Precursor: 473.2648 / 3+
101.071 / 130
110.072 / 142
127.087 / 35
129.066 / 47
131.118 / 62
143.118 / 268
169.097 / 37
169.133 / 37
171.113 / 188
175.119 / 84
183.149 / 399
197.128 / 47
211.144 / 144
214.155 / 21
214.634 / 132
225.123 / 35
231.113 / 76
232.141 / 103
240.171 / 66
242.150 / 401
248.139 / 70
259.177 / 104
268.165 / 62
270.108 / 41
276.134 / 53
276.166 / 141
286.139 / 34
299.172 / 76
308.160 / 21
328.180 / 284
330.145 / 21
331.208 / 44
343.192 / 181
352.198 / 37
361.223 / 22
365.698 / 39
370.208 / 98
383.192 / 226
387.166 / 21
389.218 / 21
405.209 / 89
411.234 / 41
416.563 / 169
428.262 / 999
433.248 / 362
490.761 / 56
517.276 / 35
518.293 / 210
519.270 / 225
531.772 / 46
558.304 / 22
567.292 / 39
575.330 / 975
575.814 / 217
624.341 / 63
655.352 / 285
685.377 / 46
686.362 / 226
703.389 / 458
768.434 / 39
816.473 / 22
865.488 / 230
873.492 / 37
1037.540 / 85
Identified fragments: 175.119: y1 | 276.166: y2 | 405.209: y3 | 518.293: y4 | 655.352: y5 | 328.180: y5(2+) | 768.434: y6 | 865.488: y7 | 433.248: y7(2+) | 490.761: y8(2+) | 1037.540: y9 | 519.270: y9(2+) | 575.814: y10(2+) | 624.341: y11(2+) | 416.563: y11(3+) | 171.113: b2 | 268.165: b3 | 143.118: a2 | 240.171: a3 | 270.108: internal-GDP | 286.139: internal-LGD | 383.192: internal-PLGD | 110.072: imm. H
Candidates: {"VAPLGDPIHIETR": "very high, 99%"}
Modified residues: none; Molecular formula: C63H104N18O19; Precursor mass error: +0.0 ppm; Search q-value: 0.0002; Order not fixed by the main ion series: V1-A2

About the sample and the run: The peptides come from proteins digested with trypsin. Which instrument and fragmentation? Q Exactive HF and HCD.